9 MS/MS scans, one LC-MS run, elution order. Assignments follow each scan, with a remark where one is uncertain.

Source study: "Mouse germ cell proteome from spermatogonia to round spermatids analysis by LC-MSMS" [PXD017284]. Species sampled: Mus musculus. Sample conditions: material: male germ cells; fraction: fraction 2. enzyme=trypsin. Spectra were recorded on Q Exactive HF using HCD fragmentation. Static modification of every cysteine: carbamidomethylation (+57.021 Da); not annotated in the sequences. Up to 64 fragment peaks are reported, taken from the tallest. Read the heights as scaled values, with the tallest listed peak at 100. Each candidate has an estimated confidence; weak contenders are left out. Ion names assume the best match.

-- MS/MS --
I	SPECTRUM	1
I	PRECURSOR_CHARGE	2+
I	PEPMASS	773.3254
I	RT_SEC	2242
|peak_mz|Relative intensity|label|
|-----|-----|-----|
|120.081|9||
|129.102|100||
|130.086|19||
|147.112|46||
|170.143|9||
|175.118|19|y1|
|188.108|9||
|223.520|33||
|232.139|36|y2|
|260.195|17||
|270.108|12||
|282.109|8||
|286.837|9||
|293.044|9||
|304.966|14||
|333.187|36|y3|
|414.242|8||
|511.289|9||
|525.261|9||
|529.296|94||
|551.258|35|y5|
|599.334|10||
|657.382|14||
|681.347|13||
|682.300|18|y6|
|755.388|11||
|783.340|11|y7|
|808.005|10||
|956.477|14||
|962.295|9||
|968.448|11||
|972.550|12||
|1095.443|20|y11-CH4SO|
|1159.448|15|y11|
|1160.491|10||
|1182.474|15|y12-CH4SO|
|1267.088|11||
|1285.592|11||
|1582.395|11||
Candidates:
* AGLGSGGDM(+15.99)TMSMTGR isolated at M+1: 90%
Mods: oxidation on M9 | Chemical formula: C58H101N19O24S3 | Precursor neutral mass: 1544.636 Da (M+1 peak)

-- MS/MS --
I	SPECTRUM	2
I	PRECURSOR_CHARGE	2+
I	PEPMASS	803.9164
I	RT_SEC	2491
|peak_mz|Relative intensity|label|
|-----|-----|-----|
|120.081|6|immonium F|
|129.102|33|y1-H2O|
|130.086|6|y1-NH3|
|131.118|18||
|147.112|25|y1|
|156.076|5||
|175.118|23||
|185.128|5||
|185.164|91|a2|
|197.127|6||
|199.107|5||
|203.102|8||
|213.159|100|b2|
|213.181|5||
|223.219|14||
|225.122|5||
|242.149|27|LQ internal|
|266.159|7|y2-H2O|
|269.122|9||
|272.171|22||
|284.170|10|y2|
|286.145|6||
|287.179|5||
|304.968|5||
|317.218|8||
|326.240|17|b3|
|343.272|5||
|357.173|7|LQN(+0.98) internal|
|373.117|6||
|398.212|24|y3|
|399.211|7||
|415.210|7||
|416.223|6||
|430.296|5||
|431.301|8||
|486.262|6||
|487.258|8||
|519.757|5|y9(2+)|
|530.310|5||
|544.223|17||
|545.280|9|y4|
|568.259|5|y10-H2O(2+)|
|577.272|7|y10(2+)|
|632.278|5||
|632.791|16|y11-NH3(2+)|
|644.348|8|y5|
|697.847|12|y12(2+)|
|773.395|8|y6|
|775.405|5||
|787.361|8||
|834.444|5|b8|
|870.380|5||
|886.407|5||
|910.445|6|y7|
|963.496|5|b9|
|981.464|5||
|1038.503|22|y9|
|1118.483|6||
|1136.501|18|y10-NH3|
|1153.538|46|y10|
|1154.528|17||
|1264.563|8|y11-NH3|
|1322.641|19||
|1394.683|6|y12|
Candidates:
* LVLQN(+0.98)GAHEVFNHK: 99%
Mods: deamidation on N5 | Chemical formula: C72H111N21O21 | Precursor mass error: -5.0 ppm | Precursor neutral mass: 1605.818 Da

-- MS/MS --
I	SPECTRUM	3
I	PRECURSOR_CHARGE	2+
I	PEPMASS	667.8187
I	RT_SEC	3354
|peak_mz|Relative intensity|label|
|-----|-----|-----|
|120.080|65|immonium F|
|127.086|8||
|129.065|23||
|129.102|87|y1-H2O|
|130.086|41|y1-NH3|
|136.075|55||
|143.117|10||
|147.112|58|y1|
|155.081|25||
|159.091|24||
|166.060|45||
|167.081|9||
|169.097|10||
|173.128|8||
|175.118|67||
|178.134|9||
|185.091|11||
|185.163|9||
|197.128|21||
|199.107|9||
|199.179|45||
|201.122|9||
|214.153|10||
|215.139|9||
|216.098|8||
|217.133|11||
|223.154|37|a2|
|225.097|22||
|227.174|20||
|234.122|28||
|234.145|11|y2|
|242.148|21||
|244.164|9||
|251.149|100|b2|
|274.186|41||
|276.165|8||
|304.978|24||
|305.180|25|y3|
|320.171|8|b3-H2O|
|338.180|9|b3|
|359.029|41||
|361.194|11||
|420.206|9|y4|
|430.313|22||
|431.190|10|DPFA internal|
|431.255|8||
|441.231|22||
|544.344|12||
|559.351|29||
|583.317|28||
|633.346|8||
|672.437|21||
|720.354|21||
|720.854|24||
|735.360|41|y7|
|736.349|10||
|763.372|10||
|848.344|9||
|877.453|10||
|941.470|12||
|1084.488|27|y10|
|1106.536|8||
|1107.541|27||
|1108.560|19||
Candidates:
* LHSFDPFADASK: 99%
Mods: none | Chemical formula: C61H87N15O19 | Precursor mass error: -5.6 ppm | Precursor neutral mass: 1333.623 Da

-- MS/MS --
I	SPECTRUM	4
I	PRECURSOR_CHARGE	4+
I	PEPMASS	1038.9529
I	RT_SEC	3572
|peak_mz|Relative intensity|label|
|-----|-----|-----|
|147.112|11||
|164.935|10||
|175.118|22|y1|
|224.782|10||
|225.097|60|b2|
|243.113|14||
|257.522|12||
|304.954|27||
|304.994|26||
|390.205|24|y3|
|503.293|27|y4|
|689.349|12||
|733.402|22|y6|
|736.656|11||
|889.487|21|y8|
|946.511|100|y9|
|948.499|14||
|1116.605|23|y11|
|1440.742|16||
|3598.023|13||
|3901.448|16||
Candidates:
* HSPMAEHMPSSHHSSEMMGSDANLDSDQGLGGVMVLSQR isolated at M+3: 60%
Precursor neutral mass: 4151.782 Da (M+3 peak)

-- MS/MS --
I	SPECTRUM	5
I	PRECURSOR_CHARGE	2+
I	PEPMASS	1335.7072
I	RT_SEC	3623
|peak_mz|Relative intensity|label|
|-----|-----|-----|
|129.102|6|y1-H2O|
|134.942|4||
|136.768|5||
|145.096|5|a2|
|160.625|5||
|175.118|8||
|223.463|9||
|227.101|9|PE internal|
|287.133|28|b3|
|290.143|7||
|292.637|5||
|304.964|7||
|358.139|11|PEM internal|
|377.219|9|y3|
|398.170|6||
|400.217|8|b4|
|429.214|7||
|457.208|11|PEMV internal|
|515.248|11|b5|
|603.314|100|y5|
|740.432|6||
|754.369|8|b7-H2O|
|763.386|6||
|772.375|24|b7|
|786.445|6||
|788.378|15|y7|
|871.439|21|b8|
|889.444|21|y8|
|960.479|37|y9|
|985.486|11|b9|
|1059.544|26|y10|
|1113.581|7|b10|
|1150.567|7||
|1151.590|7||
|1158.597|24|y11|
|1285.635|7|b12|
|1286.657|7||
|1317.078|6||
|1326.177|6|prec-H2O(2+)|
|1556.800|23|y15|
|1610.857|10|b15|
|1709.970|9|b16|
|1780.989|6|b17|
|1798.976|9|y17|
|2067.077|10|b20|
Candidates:
* TANLDKEVNKGDILVVATGQPEMVK isolated at M+1: 99%
Mods: none | Chemical formula: C115H197N31O39S | Precursor neutral mass: 2669.400 Da (M+1 peak)

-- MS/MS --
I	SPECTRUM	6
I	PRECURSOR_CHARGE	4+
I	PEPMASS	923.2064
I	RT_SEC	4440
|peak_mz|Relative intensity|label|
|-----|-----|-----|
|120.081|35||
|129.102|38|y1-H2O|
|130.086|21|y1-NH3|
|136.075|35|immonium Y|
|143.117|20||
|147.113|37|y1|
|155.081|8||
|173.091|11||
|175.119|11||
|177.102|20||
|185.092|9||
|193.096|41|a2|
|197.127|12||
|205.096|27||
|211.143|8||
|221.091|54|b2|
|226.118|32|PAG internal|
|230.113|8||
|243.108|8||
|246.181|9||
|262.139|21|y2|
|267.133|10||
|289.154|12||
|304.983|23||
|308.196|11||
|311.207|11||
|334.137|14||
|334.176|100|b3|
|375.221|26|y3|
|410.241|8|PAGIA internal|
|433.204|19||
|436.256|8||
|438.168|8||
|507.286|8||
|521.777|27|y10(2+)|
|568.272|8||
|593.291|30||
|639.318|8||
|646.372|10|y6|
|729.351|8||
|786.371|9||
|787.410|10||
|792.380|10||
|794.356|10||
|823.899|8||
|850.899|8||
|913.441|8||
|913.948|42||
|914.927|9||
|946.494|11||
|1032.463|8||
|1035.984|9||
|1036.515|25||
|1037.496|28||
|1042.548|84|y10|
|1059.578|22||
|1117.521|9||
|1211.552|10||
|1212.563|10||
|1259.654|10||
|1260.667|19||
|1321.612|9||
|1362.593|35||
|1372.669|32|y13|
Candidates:
* GYILPEESYIHTNYQPAGIAVSDQPGNQTAVLDK isolated at M+1: 60%
Precursor neutral mass: 3688.796 Da (M+1 peak)

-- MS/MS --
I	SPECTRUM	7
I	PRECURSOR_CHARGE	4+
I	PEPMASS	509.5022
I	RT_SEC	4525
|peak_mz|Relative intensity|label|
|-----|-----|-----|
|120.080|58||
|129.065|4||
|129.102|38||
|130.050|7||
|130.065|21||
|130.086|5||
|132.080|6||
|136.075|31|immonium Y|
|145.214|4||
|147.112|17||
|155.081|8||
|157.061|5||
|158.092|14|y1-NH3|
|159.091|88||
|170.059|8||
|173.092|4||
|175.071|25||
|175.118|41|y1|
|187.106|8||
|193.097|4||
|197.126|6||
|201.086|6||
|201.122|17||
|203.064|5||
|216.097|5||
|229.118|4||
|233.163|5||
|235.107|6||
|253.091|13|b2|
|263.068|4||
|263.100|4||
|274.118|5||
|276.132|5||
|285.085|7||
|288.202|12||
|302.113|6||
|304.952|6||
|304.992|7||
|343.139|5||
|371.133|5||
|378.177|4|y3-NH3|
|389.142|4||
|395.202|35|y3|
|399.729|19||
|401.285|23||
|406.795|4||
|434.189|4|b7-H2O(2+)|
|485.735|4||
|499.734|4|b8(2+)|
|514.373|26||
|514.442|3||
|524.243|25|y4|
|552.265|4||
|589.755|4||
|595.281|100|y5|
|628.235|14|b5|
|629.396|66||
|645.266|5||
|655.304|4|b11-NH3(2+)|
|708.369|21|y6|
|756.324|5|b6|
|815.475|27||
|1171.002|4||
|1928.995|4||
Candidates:
* HDM(+15.99)LDKEISQLIAEGYR isolated at M+1: 99%
Mods: oxidation on M3 | Chemical formula: C87H140N24O30S | Precursor neutral mass: 2033.980 Da (M+1 peak)

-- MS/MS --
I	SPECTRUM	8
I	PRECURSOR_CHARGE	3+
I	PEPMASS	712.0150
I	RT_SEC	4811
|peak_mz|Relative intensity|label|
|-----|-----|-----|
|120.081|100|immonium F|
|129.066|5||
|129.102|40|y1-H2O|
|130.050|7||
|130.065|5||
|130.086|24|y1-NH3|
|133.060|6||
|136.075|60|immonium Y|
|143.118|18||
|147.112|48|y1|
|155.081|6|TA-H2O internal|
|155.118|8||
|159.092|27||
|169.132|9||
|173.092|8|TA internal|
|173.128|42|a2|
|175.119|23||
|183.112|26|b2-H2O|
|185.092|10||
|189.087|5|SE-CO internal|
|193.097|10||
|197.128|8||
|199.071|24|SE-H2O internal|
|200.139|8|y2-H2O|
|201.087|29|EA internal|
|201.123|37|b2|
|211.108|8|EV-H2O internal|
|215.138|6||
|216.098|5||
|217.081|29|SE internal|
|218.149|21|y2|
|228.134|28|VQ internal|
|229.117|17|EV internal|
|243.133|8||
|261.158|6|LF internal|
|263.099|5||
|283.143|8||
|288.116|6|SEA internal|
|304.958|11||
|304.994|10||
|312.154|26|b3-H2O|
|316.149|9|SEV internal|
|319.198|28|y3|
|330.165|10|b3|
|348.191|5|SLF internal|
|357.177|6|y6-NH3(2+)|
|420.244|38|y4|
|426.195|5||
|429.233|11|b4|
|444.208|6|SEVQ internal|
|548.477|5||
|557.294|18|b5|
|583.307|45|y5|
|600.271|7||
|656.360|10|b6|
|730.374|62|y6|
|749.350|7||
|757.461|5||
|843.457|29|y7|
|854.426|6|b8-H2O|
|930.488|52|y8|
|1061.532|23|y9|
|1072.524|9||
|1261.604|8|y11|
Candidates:
* LSEVQVSEAEMSLFYTTAK isolated at M+1: 99%
Mods: none | Chemical formula: C94H149N21O33S | Precursor neutral mass: 2133.023 Da (M+1 peak)

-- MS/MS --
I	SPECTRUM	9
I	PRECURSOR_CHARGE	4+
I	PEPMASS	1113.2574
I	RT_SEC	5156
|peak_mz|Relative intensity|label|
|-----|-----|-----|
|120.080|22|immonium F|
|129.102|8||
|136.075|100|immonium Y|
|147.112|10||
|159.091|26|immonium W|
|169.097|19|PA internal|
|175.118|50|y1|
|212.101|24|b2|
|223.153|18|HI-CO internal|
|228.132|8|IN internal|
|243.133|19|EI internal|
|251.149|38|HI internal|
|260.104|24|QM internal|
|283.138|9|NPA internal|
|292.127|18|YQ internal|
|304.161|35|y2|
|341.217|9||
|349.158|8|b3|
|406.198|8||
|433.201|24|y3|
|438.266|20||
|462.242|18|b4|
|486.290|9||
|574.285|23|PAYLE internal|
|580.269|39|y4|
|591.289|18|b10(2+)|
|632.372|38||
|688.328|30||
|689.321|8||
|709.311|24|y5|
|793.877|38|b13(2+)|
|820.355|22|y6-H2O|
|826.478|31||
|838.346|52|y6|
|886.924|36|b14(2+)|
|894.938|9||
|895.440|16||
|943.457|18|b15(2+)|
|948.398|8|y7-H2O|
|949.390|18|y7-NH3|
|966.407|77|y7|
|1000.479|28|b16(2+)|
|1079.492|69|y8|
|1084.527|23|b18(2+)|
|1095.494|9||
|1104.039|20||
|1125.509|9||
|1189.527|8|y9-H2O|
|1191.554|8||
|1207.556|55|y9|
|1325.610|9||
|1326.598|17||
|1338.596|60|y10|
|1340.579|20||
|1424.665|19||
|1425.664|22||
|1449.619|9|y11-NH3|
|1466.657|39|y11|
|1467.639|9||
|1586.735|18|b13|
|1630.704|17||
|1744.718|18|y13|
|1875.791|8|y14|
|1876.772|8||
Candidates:
* NPHIPQDHEILYEWINPAYLEMDYQMQIQEEFEER isolated at M+2: 98%
Mods: none | Chemical formula: C200H287N49O63S2 | Precursor neutral mass: 4449.000 Da (M+2 peak)